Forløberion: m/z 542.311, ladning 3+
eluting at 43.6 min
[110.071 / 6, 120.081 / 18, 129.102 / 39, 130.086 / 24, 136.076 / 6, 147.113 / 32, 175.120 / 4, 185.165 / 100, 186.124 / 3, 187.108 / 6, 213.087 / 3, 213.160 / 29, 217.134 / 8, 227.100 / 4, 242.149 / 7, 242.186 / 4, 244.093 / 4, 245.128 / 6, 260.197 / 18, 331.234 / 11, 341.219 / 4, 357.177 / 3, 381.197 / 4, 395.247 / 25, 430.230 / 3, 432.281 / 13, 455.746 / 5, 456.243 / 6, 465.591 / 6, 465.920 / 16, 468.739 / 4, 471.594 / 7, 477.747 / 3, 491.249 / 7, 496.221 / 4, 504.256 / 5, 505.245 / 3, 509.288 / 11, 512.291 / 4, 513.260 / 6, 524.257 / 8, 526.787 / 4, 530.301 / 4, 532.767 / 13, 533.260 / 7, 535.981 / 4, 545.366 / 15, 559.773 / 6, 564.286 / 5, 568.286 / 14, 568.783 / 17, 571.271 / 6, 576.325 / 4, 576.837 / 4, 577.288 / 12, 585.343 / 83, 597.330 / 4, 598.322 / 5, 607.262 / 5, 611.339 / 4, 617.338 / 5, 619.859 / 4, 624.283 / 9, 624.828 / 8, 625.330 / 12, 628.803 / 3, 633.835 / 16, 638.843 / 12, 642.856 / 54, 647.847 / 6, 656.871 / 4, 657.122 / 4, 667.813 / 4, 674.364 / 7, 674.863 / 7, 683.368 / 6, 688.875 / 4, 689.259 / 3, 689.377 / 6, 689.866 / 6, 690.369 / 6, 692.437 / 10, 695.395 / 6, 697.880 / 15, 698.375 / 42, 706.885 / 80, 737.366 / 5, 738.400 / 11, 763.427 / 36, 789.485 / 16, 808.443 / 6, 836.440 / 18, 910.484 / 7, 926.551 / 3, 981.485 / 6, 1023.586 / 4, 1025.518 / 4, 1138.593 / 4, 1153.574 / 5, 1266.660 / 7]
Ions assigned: y_1 +K at 147.113 | y_2 +L at 260.197 | y_3 +A at 331.234 | y_4 +T at 432.281 | y_5 +L at 545.366 | y_6 +F at 692.437 | y_7 +P at 789.485 | y_7 2+ at 395.247 | y_8 +H at 926.551 | y_10 2+ +SR at 585.343 | y_11 2+ +N(deam) at 642.856 | y_12 2+ +Q at 706.885 | y_12 3+ at 471.594 | y_13 2+ +L at 763.427 | y_13 3+ at 509.288 | b_2 +VL at 213.160 | b_3 +Q at 341.219 | b_4 +N(deam) at 456.243 | b_7 +SRH at 836.440 | b_10 2+ +PFL at 597.330 | b_11 2+ +T at 647.847 | b_12 2+ +A at 683.368 | y_1-H2O at 129.102 | y_1-NH3 at 130.086 | y_2-H2O at 242.186 | y_12-H2O 2+ at 697.880 | y_12-NH3 2+ at 698.375 | b_11-H2O 2+ at 638.843 | b_12-H2O 2+ at 674.364 | a_2 at 185.165 | a_7 at 808.443 | int(PF-CO) at 217.134 | int(LQ) at 242.149 | int(QN(deam)) at 244.093 | int(PF) at 245.128 | int(LQN(deam)) at 357.177 | int(SRH) at 381.197 | imm H at 110.071 | imm F at 120.081 | b_12-H2O 2+ M+1 at 674.863
Potential peptides:
1) VLQN(deam)SRHPFLTALK - confident
Calculated mass: 1623.9097 Da | Intensity explained: 69% | Cleavages seen: 12 of 13 | Taxon: Homo sapiens | Measured neutral mass: 1623.911 Da | Order taken from the database: S5-R6

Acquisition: The sample derives from Homo sapiens. Digestion of the proteins employed trypsin. Fragmentation | HCD.